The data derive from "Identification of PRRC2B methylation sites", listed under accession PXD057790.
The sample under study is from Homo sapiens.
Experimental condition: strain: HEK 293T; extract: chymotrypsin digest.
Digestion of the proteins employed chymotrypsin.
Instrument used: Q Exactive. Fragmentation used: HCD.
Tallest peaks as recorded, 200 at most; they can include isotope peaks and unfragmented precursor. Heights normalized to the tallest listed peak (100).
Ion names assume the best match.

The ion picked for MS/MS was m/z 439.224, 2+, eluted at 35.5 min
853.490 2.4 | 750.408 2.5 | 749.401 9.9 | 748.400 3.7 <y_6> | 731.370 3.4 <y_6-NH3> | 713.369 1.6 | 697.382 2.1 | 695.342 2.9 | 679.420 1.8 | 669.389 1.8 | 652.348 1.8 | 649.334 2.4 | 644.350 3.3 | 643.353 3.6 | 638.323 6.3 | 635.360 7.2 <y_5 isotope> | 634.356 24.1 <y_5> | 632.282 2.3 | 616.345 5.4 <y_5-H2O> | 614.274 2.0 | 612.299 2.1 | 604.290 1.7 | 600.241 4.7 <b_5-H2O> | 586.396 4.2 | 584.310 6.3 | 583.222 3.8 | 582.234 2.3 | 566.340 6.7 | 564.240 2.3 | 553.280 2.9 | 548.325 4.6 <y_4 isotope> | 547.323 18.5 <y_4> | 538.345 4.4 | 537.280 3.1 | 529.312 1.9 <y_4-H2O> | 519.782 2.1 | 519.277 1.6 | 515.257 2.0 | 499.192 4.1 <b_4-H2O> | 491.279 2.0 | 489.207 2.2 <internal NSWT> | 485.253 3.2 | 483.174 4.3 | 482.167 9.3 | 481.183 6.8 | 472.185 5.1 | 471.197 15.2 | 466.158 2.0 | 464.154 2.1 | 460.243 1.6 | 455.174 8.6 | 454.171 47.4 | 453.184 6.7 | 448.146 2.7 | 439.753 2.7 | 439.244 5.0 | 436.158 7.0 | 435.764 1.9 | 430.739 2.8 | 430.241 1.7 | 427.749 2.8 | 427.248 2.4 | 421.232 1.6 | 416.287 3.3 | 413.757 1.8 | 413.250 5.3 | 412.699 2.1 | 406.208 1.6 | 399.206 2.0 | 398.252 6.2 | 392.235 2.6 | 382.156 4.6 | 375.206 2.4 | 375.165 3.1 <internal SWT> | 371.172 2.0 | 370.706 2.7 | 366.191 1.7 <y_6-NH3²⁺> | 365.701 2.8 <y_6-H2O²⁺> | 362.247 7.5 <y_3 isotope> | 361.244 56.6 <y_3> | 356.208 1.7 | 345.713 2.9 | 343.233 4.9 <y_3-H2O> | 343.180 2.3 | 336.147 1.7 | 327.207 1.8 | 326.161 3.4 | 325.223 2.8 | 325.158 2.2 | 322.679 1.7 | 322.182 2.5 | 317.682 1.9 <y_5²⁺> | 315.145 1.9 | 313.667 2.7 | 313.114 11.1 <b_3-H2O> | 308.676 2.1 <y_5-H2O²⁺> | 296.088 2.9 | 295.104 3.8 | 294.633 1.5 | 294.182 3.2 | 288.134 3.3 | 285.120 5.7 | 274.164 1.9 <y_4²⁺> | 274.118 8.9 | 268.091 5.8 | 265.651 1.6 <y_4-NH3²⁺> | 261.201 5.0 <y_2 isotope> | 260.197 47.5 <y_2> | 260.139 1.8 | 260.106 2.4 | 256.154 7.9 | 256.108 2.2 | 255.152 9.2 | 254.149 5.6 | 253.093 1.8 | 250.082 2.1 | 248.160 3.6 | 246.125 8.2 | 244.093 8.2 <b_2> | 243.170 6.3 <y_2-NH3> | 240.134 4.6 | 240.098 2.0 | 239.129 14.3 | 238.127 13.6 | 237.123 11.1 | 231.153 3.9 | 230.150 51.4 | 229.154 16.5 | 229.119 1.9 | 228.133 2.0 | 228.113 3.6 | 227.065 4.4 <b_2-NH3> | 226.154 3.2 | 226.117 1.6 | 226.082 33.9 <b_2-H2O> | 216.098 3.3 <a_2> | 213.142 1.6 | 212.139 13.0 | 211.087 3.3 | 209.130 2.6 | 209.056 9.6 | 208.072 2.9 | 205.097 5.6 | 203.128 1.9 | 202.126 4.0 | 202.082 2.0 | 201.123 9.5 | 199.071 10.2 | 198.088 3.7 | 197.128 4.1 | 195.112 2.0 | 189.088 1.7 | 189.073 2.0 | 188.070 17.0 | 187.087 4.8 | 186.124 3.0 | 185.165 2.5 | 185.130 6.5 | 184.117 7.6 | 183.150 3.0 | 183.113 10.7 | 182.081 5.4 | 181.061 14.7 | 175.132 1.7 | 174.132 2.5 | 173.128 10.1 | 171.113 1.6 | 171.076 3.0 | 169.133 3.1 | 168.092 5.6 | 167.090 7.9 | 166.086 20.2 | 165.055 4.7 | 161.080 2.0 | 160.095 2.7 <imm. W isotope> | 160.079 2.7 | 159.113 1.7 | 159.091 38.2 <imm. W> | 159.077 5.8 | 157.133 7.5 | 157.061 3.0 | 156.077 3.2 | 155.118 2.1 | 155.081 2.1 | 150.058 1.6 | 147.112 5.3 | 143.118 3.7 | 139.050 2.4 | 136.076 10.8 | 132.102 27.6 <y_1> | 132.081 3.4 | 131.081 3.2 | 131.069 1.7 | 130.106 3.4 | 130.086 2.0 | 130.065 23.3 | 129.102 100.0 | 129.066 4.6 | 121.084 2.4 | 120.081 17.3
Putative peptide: ENSWTKL - 0.99
Modifications: none | Formula: C39H60N10O13 | Calculated mass: 876.4341 Da | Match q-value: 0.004 | From protein: Eukaryotic translation initiation factor 3 subunit L (EIF3L, Q9Y262) | Protein positions: 96-102 | Precursor neutral mass: 876.433 Da | Order taken from the database: none